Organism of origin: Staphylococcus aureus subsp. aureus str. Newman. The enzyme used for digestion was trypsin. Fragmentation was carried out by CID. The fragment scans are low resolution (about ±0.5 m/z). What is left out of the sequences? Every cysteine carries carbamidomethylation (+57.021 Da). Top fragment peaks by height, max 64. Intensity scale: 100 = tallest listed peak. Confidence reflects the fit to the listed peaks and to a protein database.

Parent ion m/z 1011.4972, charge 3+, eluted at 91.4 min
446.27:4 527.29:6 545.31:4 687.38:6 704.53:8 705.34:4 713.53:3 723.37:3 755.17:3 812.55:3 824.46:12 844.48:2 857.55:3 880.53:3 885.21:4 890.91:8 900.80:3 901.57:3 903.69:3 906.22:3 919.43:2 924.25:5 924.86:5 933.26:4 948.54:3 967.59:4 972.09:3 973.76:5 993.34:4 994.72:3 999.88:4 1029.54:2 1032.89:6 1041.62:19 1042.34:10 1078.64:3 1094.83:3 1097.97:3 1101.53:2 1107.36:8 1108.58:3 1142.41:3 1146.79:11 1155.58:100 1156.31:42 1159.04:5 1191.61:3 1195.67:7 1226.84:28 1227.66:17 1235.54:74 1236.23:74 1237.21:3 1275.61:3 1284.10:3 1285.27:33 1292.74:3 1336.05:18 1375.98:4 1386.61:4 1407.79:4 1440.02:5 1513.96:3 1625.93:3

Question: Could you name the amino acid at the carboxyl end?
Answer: Lysine, written K.

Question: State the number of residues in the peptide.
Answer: A total of 27 residues.

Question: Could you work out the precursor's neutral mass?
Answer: By the relation M = (m/z − 1.00728) × 3, M is 3031.470 Da.

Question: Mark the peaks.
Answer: [(880.53, "y(7)"), (1195.67, "y(10)"), (1407.79, "y(12)"), (1041.62, "y(18)^2+"), (1107.36, "y(19)^2+"), (1155.58, "y(20)^2+"), (1235.54, "y(21)^2+"), (824.46, "y(21)^3+"), (1285.27, "y(22)^2+"), (1336.05, "y(23)^2+"), (890.91, "y(23)^3+"), (723.37, "b(7)"), (1625.93, "b(15)"), (919.43, "b(17)^2+"), (1146.79, "y(20)-H2O^2+"), (1226.84, "y(21)-H2O^2+"), (446.27, "b(5)-H2O"), (545.31, "b(6)-H2O")]

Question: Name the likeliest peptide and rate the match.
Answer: GGFTTVCPMPNTR(+10.01)PVPDSVEHFEALQK(+8.01) (0.99)